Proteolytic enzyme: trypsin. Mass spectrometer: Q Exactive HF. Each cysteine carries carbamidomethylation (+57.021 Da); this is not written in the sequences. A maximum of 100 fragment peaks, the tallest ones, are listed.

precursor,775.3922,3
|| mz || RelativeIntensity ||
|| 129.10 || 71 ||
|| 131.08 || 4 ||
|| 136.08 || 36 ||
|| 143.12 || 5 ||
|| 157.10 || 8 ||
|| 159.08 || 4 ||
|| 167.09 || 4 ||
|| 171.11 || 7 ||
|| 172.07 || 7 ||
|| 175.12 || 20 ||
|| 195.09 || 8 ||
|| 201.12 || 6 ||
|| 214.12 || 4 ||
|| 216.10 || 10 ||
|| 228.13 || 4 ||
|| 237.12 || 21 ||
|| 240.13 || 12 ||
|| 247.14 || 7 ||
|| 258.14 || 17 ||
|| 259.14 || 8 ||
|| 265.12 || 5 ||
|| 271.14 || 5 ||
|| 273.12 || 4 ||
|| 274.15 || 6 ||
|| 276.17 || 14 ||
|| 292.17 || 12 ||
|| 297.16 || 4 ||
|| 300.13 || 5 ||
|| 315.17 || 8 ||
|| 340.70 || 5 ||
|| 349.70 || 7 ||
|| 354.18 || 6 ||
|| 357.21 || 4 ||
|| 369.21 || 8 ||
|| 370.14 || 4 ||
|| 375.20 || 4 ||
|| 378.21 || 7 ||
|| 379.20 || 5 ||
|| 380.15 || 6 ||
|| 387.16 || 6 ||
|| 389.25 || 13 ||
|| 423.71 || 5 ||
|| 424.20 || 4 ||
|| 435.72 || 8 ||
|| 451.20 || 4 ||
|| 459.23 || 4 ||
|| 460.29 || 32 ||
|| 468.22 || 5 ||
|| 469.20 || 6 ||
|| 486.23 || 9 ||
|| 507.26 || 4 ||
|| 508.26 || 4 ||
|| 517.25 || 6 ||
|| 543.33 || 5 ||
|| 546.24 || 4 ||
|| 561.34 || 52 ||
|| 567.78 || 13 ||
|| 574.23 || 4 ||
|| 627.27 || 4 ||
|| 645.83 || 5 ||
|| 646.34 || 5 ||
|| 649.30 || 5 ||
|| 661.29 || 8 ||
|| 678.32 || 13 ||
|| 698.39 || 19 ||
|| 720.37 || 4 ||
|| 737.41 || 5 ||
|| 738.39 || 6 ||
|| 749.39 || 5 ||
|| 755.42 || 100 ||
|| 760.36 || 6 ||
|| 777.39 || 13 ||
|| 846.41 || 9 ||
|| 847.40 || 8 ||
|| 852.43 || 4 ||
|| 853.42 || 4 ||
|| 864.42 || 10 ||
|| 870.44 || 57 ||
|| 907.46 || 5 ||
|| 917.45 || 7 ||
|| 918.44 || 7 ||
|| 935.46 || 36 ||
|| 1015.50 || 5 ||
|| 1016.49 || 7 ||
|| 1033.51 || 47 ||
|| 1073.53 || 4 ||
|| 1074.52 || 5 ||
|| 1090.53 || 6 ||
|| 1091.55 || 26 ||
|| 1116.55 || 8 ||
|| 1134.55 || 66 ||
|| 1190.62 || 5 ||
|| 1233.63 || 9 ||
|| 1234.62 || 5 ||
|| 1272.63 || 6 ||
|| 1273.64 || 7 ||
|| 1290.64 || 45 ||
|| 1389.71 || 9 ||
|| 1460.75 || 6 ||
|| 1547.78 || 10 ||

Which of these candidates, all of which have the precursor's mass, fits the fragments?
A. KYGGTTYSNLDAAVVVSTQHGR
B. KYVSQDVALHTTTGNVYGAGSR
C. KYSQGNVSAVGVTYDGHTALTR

The answer is C. Matching the b and y ions to the spectrum gives 4 for A, 2 for B and 30 for C.

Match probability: 99%
Ions assigned: y7 755.42; int VG-CO 129.10; y10 1134.55; y8 870.44; y5 561.34; y9 1033.51; y12 1290.64; b9 935.46; immonium Y 136.08; y4 460.29; b11 1091.55; int TY-CO 237.12; y1 175.12; y6 698.39; int VSA 258.14; y2 276.17; b6 678.32; b7 777.39; y3 389.25; y10++ 567.78; b2 292.17; int VSA-H2O 240.13; b8 864.42; int SQ 216.10; y15 1547.78; b8-H2O 846.41; y11 1233.63; y13 1389.71; int VG 157.10; y7-H2O++ 369.21; y2-NH3 259.14; int GH 195.09; int SAVG 315.17; y10-H2O 1116.55; y8++ 435.72; b6-NH3 661.29; b9-H2O 917.45; b9-NH3 918.44; y7++ 378.21; y6++ 349.70; int GN 172.07; int AV 171.11; b13-H2O 1273.64; int SQGN 387.16; y14 1460.75; int TYD 380.15; y12-H2O 1272.63; b7-NH3 760.36; b2-H2O 274.15; y7-NH3 738.39; int VT 201.12; y6-H2O++ 340.70; int TY 265.12; b11-NH3 1074.52; b8-H2O++ 423.71; y12++ 645.83; int GNV 271.14; b12 1190.62; int AV-CO 143.12; a7 749.39; b3 379.20; int QGN 300.13; y7-H2O 737.41; a9 907.46; b13++ 646.34; y5-H2O 543.33; y9-H2O 1015.50; y8-H2O 852.43; int SA 159.08; int GH-CO 167.09; y9-H2O++ 508.26; int AVG 228.13; b8-NH3++ 424.20; y8-NH3 853.42; int SQG 273.12; b4 507.26; int NV 214.12; b9-H2O++ 459.23; b11-H2O 1073.53; int SA-CO 131.08; int VSAV 357.21